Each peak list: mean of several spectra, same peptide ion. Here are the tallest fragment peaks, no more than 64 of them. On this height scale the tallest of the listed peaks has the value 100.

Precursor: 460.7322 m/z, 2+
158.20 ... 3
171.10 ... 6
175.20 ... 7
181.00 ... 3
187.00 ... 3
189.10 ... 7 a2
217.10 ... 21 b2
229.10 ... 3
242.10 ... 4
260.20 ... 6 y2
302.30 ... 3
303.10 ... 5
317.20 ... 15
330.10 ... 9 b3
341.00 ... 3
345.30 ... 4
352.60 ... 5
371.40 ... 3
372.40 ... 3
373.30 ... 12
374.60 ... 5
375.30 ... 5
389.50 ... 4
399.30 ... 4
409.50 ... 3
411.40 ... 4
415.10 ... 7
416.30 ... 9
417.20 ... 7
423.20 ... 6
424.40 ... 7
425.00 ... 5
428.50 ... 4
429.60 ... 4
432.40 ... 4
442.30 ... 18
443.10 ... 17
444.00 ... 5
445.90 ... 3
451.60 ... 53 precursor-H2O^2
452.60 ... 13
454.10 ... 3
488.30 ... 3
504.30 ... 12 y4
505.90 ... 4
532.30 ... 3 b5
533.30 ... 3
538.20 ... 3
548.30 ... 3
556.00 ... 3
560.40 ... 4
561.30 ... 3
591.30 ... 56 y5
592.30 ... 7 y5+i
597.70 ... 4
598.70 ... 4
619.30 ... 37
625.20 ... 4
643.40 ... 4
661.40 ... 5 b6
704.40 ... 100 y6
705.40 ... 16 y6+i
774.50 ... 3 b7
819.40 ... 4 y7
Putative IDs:
1) TDISDELK - 99%
Modifications: none
Elemental formula: C38H65N9O17
Calculated monoisotopic mass: 919.4498 Da
Explained intensity: 50%
Bonds covered: 7 of 7
Order taken from the database: none

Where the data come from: Source species: Schizosaccharomyces pombe. Fragmentation method: CID. Fragments were measured at unit resolution, so match them within 0.5 m/z.